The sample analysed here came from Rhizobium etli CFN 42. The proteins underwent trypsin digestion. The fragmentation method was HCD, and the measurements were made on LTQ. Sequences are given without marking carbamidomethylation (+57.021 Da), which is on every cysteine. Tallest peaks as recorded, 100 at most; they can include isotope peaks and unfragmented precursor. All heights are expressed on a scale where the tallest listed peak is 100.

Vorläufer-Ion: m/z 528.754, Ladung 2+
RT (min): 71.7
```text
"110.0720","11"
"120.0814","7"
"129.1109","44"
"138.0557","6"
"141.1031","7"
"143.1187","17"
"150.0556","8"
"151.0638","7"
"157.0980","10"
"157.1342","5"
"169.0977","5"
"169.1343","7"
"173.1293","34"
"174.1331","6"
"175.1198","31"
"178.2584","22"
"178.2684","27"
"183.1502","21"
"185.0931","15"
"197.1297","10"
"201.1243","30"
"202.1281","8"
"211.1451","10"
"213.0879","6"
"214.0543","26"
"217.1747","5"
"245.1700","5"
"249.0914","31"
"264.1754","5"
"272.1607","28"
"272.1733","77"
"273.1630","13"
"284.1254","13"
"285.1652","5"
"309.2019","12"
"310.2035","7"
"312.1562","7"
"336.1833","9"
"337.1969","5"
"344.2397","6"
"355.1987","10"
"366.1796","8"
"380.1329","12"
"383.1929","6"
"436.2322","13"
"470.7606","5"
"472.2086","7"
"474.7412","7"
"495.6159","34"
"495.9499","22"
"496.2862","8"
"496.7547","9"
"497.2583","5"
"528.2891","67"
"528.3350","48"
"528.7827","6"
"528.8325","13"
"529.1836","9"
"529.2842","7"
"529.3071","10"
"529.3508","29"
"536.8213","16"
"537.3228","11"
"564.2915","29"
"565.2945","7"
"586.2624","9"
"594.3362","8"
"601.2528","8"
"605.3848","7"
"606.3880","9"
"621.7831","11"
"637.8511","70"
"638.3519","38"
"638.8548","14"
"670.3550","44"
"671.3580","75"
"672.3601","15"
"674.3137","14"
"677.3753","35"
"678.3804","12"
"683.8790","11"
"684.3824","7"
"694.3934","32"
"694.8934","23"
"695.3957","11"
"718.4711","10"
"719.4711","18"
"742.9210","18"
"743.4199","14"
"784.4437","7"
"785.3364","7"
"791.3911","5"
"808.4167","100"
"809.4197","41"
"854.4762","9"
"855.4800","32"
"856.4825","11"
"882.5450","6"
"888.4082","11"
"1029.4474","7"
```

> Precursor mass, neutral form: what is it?
By the relation M = (m/z − 1.00728) × 2, M is 1055.493 Da.

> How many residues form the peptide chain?
It contains 8 residues.

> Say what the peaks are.
120.08 is imm(F), 175.12 is y1, 185.09 is b2-CH4SO, 249.09 is b2, 380.13 is b3, 436.23 is y3, 496.75 is precursor-CH4SO 2+, 497.26 is precursor-CH4SO 2+ iso1, 564.29 is y4, 565.29 is y4 iso1, 677.38 is y5, 678.38 is y5 iso1, 791.39 is y6-NH3, 808.42 is y6, 809.42 is y6 iso1

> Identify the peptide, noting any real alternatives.
TM(ox)MLQNFR, probability 99%

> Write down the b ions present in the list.
b2 and b3.

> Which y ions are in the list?
y1, y3, y4, y5 and y6.

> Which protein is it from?
DEAD-box ATP-dependent RNA helicase RhpA (rhlE1, Q2K7Z1), residues 308 to 315.